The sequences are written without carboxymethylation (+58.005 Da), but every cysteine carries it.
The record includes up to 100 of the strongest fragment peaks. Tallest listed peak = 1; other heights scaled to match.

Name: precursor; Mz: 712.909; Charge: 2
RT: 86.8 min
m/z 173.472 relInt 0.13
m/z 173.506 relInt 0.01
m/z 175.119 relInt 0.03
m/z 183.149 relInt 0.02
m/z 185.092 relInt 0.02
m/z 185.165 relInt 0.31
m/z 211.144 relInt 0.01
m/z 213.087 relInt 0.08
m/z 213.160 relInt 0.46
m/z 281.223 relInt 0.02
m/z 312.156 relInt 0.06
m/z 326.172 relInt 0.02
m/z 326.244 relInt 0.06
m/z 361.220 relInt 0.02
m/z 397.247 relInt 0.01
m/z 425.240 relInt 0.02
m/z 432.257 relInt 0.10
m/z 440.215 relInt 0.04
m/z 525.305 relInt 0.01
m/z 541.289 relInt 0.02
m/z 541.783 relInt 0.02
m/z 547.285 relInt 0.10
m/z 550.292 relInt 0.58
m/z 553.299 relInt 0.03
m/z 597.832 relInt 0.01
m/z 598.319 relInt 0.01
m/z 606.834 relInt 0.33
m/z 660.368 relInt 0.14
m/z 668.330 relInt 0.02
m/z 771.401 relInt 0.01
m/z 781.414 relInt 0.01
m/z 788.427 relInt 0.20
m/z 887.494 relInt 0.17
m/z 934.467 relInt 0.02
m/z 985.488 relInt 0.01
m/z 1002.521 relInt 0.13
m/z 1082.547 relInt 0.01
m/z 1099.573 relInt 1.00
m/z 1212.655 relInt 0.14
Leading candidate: IVLPDVQLDASVR
Estimated confidence: 99%
Formula: C63H109N17O20 | Bond coverage: 10 of 12 | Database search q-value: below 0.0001 | Precursor neutral mass: 1423.803 Da
Annotated peaks: 175.119 (y1), 183.149 (int. LP-CO), 185.092 (int. PD-CO), 185.165 (a2), 211.144 (int. LP), 213.087 (int. PD), 213.160 (b2), 312.156 (int. PDV), 326.172 (int. LPD), 326.244 (b3), 361.220 (y3), 425.240 (int. VLPD), 432.257 (y4), 440.215 (int. PDVQ), 541.289 (y10-H2O^2), 541.783 (y10-NH3^2), 547.285 (y5), 550.292 (y10^2), 553.299 (int. PDVQL), 597.832 (y11-H2O^2), 598.319 (y11-NH3^2), 606.834 (y11^2), 660.368 (y6), 668.330 (int. PDVQLD), 771.401 (y7-NH3), 788.427 (y7), 887.494 (y8), 985.488 (y9-NH3), 1002.521 (y9), 1082.547 (y10-NH3), 1099.573 (y10), 1212.655 (y11)

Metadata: This one is from Sus scrofa. Recorded for this sample: material: vocal fold; treatment: decellularized. Proteins were digested with trypsin. Source instrument: Orbitrap Fusion.